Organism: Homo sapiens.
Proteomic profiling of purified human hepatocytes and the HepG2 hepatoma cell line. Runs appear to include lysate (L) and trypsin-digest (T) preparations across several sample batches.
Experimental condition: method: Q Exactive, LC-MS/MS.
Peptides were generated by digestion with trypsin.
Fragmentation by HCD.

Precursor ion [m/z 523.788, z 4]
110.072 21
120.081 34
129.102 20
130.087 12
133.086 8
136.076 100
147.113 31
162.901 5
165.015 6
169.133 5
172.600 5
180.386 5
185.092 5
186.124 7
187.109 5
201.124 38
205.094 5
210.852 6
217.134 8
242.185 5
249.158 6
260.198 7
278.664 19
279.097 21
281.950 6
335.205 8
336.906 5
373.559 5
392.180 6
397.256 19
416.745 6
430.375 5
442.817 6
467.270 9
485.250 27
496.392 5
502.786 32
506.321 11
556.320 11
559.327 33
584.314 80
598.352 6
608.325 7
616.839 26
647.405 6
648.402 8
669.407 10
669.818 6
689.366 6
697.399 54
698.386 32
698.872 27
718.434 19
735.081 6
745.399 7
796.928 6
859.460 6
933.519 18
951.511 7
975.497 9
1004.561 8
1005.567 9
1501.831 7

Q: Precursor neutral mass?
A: Multiplying (m/z − 1.00728) by 4 gives a neutral mass of 2091.123 Da.

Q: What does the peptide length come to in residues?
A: The peptide is 18 residues long.

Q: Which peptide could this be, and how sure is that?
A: NVRDVIYDIASQAHLHLK
How sure: 0.99

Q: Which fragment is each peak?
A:
136.076 immonium Y
584.314 b(5)
697.399 b(6)
559.327 y(10)^2
698.386 y(12)^2
502.786 y(9)^2
147.113 y(1)
485.250 b(4)
616.839 y(11)^2
279.097 YD internal
110.072 immonium H
129.102 y(1)-H2O
718.434 y(6)
397.256 y(3)
933.519 y(8)
130.087 y(1)-NH3
556.320 a(5)
669.407 a(6)
975.497 b(8)
1005.567 y(9)+i
467.270 y(8)^2
1004.561 y(9)
260.198 y(2)
186.124 a(2)
608.325 y(11)-NH3^2
689.366 y(12)-H2O^2
647.405 y(5)
392.180 IYD internal
242.185 y(2)-H2O

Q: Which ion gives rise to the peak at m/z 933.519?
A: The ion y(8) accounts for m/z 933.519: the last 8 residues (SQAHLHLK), charge 1+.

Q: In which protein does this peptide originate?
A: NADH dehydrogenase (ubiquinone) complex I, assembly factor 6 (NDUFAF6, Q330K2), residues 254 to 271.

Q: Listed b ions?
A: b4, b5, b6 and b8.